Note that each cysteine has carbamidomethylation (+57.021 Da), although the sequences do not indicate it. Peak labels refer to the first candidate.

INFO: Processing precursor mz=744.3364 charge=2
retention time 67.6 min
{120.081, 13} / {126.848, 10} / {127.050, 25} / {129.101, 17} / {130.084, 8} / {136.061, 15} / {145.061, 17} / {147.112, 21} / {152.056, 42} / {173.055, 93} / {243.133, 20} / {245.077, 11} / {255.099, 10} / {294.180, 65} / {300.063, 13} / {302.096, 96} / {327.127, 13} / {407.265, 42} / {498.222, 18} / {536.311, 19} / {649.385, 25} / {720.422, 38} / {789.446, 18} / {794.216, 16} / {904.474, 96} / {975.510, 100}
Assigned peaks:
147.112 y1 +K
294.180 y2 +F
407.265 y3 +I
536.311 y4 +E
649.385 y5 +L
720.422 y6 +A
173.055 b2 +GD
302.096 b3 +E
129.101 y1-H2O
130.084 y1-NH3
789.446 y7-H3PO4
904.474 y8-H3PO4
975.510 y9-H3PO4
145.061 a2
243.133 internal-EL
245.077 internal-DE
120.081 immonium F
Plausible peptides:
1. GDELADS(+79.97)ALEIFK (confidence 99%)
Molecular formula: C62H99N14O26P
Precursor mass error: -0.7 ppm
Bond coverage: 8 of 12
Order not shown by the fragments: G1-D2, L4-S7

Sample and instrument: The biological material was derived from Homo sapiens. Sample conditions: material: cancer cell line. Digestion protease: trypsin. The measurements were made on Q Exactive Plus.